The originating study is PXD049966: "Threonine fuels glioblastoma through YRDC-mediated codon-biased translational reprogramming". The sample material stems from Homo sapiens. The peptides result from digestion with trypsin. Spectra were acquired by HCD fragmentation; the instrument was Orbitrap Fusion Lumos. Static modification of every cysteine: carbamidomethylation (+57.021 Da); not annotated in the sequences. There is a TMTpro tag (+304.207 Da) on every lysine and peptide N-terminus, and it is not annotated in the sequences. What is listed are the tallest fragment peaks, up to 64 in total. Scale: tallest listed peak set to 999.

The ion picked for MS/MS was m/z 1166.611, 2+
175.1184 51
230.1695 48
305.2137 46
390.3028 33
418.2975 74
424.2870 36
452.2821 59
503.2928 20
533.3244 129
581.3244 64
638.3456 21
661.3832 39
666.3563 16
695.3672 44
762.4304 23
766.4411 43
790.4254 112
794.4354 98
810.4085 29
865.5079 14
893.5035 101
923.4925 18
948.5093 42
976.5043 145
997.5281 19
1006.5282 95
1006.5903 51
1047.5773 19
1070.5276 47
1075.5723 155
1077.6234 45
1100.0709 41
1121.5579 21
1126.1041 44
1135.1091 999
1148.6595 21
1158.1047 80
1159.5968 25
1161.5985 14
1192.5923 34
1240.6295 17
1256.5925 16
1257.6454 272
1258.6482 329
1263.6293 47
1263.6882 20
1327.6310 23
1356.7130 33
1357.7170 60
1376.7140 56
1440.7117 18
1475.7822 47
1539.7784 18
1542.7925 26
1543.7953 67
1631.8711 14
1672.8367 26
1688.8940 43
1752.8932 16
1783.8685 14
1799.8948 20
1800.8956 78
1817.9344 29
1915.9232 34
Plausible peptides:
  LDQEWVPYSTSASLYIR (99%)
Modified residues: only the fixed ones
Theoretical neutral mass: 2331.2072 Da
Explained intensity: 38%
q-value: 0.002
From protein: Branched-chain-amino-acid aminotransferase, cytosolic (BCAT1, P54687)
Taxon: Homo sapiens
Explained peaks: 175.1184 y1; 997.5281 y9; 1257.6454 y11; 1356.7130 y12; 1542.7925 y13; 1799.8948 y15; 418.2975 b1; 533.3244 b2; 661.3832 b3; 790.4254 b4; 976.5043 b5; 1075.5723 b6; 1240.6295 y11-NH3; 390.3028 a1; 762.4304 a4; 948.5093 a5; 1047.5773 a6; 1158.1047 parent-NH3++; 305.2137 tag ion; 1258.6482 y11 isotope